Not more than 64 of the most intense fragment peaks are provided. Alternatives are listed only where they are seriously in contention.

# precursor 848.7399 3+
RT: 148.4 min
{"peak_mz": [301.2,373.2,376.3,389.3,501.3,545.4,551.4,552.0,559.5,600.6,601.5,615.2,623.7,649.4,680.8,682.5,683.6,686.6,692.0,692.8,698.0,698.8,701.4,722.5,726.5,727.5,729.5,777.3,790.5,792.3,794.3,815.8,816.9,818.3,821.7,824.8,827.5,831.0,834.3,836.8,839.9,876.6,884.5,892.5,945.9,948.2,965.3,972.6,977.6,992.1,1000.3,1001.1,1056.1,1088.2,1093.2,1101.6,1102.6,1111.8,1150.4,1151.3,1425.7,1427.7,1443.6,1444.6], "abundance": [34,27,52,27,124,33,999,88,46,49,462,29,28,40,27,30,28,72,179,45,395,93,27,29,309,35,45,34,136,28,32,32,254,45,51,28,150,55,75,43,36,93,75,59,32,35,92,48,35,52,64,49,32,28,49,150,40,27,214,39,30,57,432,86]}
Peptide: [Acetyl]-M[Oxidation]DEQSQGMQGPPVPQFQPQK[TMT6plex]
Estimated probability: 65%
Next best: [Acetyl]-MDEQSQGM[Oxidation]QGPPVPQFQPQK[TMT6plex] - 35%
Organism: Homo sapiens
Peak labels (top candidate): 301.2 -> y3²⁺, 376.3 -> y1, 551.4 -> y7²⁺, 601.5 -> y3, 698.0 -> y10²⁺, 722.5 -> b13²⁺, 726.5 -> y11²⁺, 729.5 -> y4, 777.3 -> b6, 790.5 -> y12²⁺, 834.3 -> b7, 876.6 -> y5, 884.5 -> y14²⁺, 965.3 -> b8, 972.6 -> b17²⁺, 992.1 -> y16²⁺, 1056.1 -> y17²⁺, 1101.6 -> y7, 1102.6 -> y7 isotope, 1150.4 -> b10, 1151.3 -> b10 isotope, 1443.6 -> b13, 1444.6 -> b13 isotope

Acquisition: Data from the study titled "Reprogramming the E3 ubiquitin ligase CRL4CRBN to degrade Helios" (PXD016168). The sample was taken from Homo sapiens. Recorded for this sample: run type: fraction series; strain: Jurkat; material: cells; health: T-cell acute lymphoblastic leukemia cell line; time: 4 hours; tmt channels: vehicle (DMSO) x3, ALV1 1 µM, ALV2 1 µM; fraction: 21. Cleaved with trypsin. Instrument and fragmentation method: Orbitrap Fusion Lumos, CID. MS2 resolution: low (0.5 m/z tolerance).